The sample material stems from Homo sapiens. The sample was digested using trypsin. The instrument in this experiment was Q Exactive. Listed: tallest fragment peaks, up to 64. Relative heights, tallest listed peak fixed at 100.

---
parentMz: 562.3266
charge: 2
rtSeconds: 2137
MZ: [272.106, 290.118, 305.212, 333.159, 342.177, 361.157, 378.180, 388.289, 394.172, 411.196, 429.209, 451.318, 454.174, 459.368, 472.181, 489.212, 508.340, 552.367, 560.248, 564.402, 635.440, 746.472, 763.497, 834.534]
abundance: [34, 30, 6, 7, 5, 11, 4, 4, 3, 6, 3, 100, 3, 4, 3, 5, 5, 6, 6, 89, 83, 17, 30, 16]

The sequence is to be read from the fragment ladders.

For the precursor at m/z 562.3266 in charge state 2+, the neutral mass is 1122.639 Da.

y ladder, read from the C-terminal end, beginning with water plus a proton (19.018):
y1 451.318: +432.300 = K(+304.21)
y2 564.402: +113.084 = L/I
y3 635.440: +71.038 = A
y4 763.497: +128.057 = Q
y5 834.534: +71.037 = A
Gap between the last y ion and the whole peptide (MH+): 289.11 = residues not identified by this step

Starting from a proton (1.007), the b series reads from the N-terminus:
b(n) 290.118: +289.111 = residues not identified by this step
b(n) 361.157: +71.039 = A
b(n) 489.212: +128.055 = Q
b(n) 560.248: +71.036 = A
From: last b ion; to: whole peptide (MH+ - H2O); difference: 545.39 = perhaps K(+304.21) + L/I (order unknown)

That gives <gap 289.111>AQALK(tmtpro); these steps do not settle the rest. Mass does not tell L from I, so L stands for either.

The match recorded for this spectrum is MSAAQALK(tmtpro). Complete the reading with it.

289.111 = MSA (calculated 289.110)
The peptide's calculated mass is 1122.639 Da.

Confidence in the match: 99%
Fragment annotation: b3-H2O 272.11, b3 290.12, tag ion 305.21, a4 333.16, internal-AAQA 342.18, b4 361.16, y1 451.32, b5-NH3 472.18, b5 489.21, b6 560.25, y2 564.40, y3 635.44, y4-NH3 746.47, y4 763.50, y5 834.53